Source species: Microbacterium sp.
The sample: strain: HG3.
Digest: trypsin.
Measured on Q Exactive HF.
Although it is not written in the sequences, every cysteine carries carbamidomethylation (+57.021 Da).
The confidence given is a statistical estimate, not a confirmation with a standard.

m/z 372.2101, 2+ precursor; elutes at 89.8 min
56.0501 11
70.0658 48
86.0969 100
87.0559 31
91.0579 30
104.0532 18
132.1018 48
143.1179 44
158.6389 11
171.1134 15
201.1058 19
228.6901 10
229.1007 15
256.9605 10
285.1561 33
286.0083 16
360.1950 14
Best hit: GLNVPML
Probability: 0.90
Modifications: none; Chemical formula: C33H58N8O9S; Monoisotopic mass: 742.4047 Da; Mass error: +1.2 ppm; Explained intensity: 81%; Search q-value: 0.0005; Observed mass: 742.406 Da; Order not fixed by the main ion series: G1-L2, P5-M6
Assignments:
| m/z | ion |
|---|---|
| 70.0658 | imm. P |
| 86.0969 | imm. L/I |
| 87.0559 | imm. N |
| 104.0532 | imm. M |
| 132.1018 | y1 |
| 143.1179 | a2 |
| 171.1134 | b2 |
| 201.1058 | PM-28 internal |
| 229.1007 | PM internal |
| 285.1561 | b3 |
| 360.1950 | y3 |